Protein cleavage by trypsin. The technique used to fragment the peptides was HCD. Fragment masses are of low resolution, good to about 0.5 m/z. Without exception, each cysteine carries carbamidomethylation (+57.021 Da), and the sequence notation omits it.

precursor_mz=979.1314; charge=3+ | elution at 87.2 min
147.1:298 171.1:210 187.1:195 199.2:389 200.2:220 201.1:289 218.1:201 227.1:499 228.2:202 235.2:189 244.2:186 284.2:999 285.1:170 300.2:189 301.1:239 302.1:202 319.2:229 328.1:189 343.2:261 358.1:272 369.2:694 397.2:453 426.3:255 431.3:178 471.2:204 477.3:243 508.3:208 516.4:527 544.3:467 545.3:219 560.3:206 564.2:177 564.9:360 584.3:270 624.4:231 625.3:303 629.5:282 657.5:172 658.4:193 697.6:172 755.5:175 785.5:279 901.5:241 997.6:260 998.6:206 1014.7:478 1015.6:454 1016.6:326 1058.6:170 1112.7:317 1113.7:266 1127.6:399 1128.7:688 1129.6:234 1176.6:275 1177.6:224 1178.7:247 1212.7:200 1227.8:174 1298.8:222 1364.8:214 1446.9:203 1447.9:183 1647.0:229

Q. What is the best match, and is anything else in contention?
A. PEGLFLQDNIVAEFSVDENGHM(ox)SATAK (0.99)

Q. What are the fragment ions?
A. [(147.1, "y1"), (199.2, "a2"), (201.1, "y2-NH3"), (218.1, "y2"), (227.1, "b2"), (284.2, "b3"), (301.1, "y3-H2O"), (319.2, "y3"), (397.2, "b4"), (477.3, "y5"), (544.3, "b5"), (545.3, "b5 M+1"), (624.4, "y6"), (657.5, "b6"), (755.5, "y14²⁺"), (785.5, "b7"), (997.6, "b9-NH3"), (998.6, "b9-NH3 M+1"), (1014.7, "b9"), (1127.6, "b10"), (1176.6, "y11"), (1177.6, "y11 M+1")]

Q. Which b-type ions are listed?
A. b2, b3, b4, b5, b6, b7, b9 and b10.

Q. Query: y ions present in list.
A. y1, y2, y3, y5, y6, y11 and y14.

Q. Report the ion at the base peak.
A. The ion at m/z 284.2 is b3, corresponding to the first 3 residues (PEG), charge 1+.